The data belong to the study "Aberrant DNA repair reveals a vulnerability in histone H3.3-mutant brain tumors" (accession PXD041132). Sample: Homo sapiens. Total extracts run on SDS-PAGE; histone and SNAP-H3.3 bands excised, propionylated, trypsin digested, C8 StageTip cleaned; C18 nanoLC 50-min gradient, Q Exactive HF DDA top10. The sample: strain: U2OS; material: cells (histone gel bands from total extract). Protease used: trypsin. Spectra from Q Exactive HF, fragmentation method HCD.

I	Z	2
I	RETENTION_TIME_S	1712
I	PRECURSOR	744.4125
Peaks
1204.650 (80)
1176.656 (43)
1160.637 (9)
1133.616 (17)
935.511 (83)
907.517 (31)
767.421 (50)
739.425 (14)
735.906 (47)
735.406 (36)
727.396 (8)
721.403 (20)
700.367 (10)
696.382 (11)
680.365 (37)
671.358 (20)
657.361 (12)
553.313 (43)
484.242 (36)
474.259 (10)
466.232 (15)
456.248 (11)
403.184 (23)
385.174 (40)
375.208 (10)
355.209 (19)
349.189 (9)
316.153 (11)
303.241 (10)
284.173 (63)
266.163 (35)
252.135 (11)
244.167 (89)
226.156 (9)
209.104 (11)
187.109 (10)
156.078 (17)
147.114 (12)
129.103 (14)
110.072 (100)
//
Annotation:
147.114 y1 +K
284.173 y2 +H
355.209 y3 +A
553.313 y5 +PT
721.403 y7 +PA
696.382 b8
767.421 b9 +A
935.511 b11 +PA
1133.616 b13 +PT
1204.650 b14 +A
671.358 b15 2+ +H
129.103 y1-H2O
266.163 y2-H2O
657.361 y15-H2O 2+
375.208 b9-H2O 2+
739.425 a9
907.517 a11
1176.656 a14
735.406 p-H2O 2+
735.906 p-NH3 2+
209.104 internal AH
110.072 H immonium
Rank 1: RGAPAAATAPAPTAHK, 90%
Molecular formula: C64H106N22O19
Monoisotopic mass: 1486.8005 Da
Precursor mass error: +6.7 ppm
Share of listed intensity explained: 68%
Backbone bonds with an ion: 6 of 15
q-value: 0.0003
Precursor neutral mass: 1486.810 Da